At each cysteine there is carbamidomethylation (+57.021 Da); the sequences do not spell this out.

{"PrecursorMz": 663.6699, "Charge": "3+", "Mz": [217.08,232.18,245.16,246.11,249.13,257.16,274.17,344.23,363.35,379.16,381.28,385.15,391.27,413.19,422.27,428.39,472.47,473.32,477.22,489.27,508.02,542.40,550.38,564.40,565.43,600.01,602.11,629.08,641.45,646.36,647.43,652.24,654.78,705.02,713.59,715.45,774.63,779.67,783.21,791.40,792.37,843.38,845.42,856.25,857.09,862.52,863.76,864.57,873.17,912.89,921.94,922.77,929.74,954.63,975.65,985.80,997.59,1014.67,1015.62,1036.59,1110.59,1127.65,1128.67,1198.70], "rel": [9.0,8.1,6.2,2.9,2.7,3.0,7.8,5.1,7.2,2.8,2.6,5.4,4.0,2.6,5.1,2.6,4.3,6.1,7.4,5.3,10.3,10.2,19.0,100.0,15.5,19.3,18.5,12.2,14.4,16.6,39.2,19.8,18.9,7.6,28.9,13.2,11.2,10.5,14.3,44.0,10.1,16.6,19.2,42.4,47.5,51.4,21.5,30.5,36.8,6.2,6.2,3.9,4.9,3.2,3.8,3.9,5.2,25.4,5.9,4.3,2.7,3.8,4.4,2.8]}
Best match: MIVEEIQGNIANLSNSEK (very strong)
Formula: C83H141N23O31S; Calculated monoisotopic mass: 1987.9885 Da; Intensity explained: 53%; Backbone bonds with an ion: 14 of 17; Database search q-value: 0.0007
Annotated peaks: y5+ or b10++ = 564.40 | y8+ = 862.52 | y7+ = 791.40 | y16++ = 873.17 | b13++ = 713.59 | b9+ = 1014.67 | b11++ = 600.01 | y8-NH3+ = 845.42 | b5+ = 602.11 | b7+ = 843.38 | b6+ = 715.45 | y12-H2O++ = 629.08 | b9++ = 508.02 | y7+ iso1 = 792.37 | a2+ = 217.08 | y4+ = 477.22 | y3+ = 363.35 | b17++ = 921.94 | b2+ = 245.16 | b4+ = 473.32 | b9+ iso1 = 1015.62 | b3+ = 344.23 | y17++ = 929.74 | y11-H2O+ = 1128.67 | b10+ = 1127.65 | y9+ = 975.65 | b11+ = 1198.70 | b10-NH3+ = 1110.59

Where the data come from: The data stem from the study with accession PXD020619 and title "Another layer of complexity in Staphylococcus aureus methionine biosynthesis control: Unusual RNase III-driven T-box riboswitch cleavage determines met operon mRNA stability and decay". Material from Staphylococcus aureus subsp. aureus str. Newman was analysed. Sample details: strain: Newman; material: cells; medium: chemically defined medium without methionine; treatment: methionine addition after methionine deprivation; dose: 10 mM methionine. The digest was prepared with trypsin. Expect fragment mass errors of up to 0.5 m/z.